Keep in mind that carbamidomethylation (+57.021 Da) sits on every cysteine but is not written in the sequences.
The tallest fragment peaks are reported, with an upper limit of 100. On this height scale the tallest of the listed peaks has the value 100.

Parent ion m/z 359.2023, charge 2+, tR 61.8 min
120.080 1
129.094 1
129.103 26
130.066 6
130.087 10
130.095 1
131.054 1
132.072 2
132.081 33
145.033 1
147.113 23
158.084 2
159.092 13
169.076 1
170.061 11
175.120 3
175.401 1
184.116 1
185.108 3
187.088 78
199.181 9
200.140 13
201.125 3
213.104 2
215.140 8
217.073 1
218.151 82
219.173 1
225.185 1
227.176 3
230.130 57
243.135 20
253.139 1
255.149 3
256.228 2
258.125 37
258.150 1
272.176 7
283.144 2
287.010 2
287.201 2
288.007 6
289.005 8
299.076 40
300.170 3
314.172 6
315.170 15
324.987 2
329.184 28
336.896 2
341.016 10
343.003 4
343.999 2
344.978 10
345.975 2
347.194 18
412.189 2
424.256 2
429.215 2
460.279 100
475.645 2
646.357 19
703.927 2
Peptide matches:
1. AWLEAK (firm)
Modified residues: none | Mass error: +6.0 ppm | Species: Homo sapiens | Observed mass: 716.390 Da
Peak annotations: y1 = 147.113 | y2 = 218.151 | y3 = 347.194 | y4 = 460.279 | y5 = 646.357 | b2 = 258.125 | y1-H2O = 129.103 | y1-NH3 = 130.087 | y2-H2O = 200.140 | y2-NH3 = 201.125 | y3-H2O = 329.184 | y5-NH3++ = 315.170 | a2 = 230.130 | int. LE-CO = 215.140 | int. LE = 243.135 | int. WL-CO = 272.176 | int. WL = 300.170 | int. LEA = 314.172 | int. WLE = 429.215 | immonium W = 159.092

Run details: The sample material stems from Homo sapiens. The proteins underwent trypsin digestion. Fragmentation used: HCD.